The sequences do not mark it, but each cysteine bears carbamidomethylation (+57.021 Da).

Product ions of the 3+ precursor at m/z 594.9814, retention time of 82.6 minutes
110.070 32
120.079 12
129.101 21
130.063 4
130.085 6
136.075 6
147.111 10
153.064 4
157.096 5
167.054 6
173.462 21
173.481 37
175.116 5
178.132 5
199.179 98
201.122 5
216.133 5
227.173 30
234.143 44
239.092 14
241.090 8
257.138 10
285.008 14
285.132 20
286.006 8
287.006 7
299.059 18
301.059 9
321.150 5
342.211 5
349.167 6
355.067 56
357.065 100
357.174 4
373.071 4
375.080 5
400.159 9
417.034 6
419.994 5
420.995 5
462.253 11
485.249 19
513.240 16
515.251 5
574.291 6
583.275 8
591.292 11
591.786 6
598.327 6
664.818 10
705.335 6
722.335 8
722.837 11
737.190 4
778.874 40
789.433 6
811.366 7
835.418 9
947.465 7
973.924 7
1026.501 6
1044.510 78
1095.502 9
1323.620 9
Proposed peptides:
#1 LLLDFHPELQDLDSK, probable, 85%
#2 LLLDFHPEIQDLDSK, unlikely, 15%
Error: +1.3 ppm
Bonds covered: 12 of 14
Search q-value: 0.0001
Observed mass: 1781.922 Da
Order taken from the database: E8-L9, Q10-D11
Interpreted peaks, taking the likeliest candidate: 147.111 = y1; 234.143 = y2; 349.167 = y3; 462.253 = y4; 705.335 = y6; 947.465 = y8; 1044.510 = y9; 591.292 = y10^2+; 664.818 = y11^2+; 722.335 = y12^2+; 778.874 = y13^2+; 835.418 = y14^2+; 227.173 = b2; 129.101 = y1-H2O; 130.085 = y1-NH3; 216.133 = y2-H2O; 1026.501 = y9-H2O; 199.179 = a2; 257.138 = internal FH-CO; 285.132 = internal FH; 357.174 = internal LQD; 400.159 = internal DFH; 513.240 = internal LDFH; 110.070 = H immonium; 120.079 = F immonium; 722.837 = y12^2+ 13C

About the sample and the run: The sample was sourced from Labeo rohita. The sample: material: intestine tissue; treatment: vehicle (PBS injection); time: 48 hours post infection. Protease for the digest: trypsin. Mass spectrometer Orbitrap Fusion, fragmentation HCD.